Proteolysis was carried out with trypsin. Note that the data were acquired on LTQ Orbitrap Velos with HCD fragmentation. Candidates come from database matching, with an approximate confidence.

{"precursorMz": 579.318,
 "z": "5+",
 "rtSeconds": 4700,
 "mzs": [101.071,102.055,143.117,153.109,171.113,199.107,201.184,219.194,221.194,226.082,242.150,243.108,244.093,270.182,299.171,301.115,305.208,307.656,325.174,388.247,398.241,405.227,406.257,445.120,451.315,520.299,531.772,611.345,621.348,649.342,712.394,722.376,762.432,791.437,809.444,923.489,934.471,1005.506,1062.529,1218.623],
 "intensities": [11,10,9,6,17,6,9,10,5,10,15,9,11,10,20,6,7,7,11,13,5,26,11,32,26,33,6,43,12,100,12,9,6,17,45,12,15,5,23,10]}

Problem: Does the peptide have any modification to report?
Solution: Yes. What should be reported: an iTRAQ 8-plex tag on the N-terminus, carbamidomethylation on C21 and an iTRAQ 8-plex tag on K22.

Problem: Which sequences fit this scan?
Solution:
1. (itraq8)-TNELGDAGVGLVLQGLQNPTC(cam)K(itraq8) (99%)

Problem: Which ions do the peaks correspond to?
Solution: 649.342 is b_3; 809.444 is y_4; 611.345 is y_2; 520.299 is b_2; 451.315 is y_1; 405.227 is y_4++; 1062.529 is b_8; 299.171 is int(LQG); 171.113 is int(LG); 791.437 is y_4-H2O; 242.150 is int(LQ); 934.471 is b_6; 621.348 is a_3; 712.394 is y_3; 923.489 is y_5; 101.071 is Q immonium; 406.257 is b_1; 244.093 is int(NE); 226.082 is int(NE-H2O); 270.182 is int(VGL); 102.055 is E immonium; 1218.623 is b_10; 243.108 is int(QN); 143.117 is int(LG-CO); 305.208 is cleaved tag; 301.115 is int(GDAG); 762.432 is b_4; 199.107 is int(PT); 398.241 is int(VLQG); 1005.506 is b_7